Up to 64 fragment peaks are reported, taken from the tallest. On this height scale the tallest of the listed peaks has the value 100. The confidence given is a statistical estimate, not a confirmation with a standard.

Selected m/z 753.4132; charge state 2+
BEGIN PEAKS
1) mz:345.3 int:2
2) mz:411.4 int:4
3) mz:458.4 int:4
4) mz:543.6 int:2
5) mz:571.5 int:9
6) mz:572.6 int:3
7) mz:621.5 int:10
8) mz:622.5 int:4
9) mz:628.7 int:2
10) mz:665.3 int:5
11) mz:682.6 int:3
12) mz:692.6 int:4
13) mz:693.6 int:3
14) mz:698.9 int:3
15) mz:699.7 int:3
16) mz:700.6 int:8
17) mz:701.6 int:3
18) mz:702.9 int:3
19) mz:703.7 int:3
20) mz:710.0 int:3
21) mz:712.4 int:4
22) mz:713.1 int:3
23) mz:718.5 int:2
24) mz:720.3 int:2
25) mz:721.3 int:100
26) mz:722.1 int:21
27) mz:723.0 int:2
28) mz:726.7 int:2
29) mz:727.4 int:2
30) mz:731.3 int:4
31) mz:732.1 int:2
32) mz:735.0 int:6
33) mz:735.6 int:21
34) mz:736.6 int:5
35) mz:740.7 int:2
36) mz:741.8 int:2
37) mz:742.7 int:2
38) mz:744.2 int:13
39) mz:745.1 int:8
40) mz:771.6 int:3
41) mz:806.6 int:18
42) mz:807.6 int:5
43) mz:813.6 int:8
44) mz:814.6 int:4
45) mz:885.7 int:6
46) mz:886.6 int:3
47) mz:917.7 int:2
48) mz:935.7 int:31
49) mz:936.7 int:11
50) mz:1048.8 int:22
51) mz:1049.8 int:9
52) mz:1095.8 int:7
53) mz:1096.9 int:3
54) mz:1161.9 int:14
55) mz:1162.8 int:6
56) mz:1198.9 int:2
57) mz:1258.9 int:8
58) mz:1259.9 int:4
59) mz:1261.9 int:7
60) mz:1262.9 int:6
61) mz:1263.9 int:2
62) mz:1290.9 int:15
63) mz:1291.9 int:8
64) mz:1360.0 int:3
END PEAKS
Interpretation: SKELLEANPIYTK
Confidence: 0.99
Elemental formula: C68H112N16O22
Calculated mass: 1504.8137 Da
Precursor error: -1.2 ppm
Share of listed intensity explained: 52%
Cleavages seen: 10 of 12
Peaks accounted for: y8 = 935.7, y9 = 1048.8, y6 = 735.6, y7 = 806.6, y11 = 1290.9, y10 = 1161.9, y8 isotope = 936.7, y5 = 621.5, b5 = 571.5, y9 isotope = 1049.8, b6 = 700.6, y11 isotope = 1291.9, b11 = 1258.9, b10 = 1095.8, y10 isotope = 1162.8, b8 = 885.7, y6 isotope = 736.6, y7 isotope = 807.6, y3 = 411.4, b4 = 458.4, y5 isotope = 622.5, b11 isotope = 1259.9, b7 = 771.6, b10 isotope = 1096.9, b8 isotope = 886.6, b6 isotope = 701.6, b5 isotope = 572.6, b12 = 1360.0, b6-H2O = 682.6, b3 = 345.3, a5 = 543.6, y8-H2O = 917.7

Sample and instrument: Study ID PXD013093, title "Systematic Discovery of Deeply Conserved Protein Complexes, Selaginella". Species: Selaginella moellendorffii. Conditions of this sample: run type: fraction series; material: green tissue; extract: native protein extract, size exclusion chromatography; fraction: SEC fraction 26. Digestion of the proteins employed trypsin. Mass spectrometer used: Orbitrap Fusion Lumos. The fragment scans are low resolution (about ±0.5 m/z).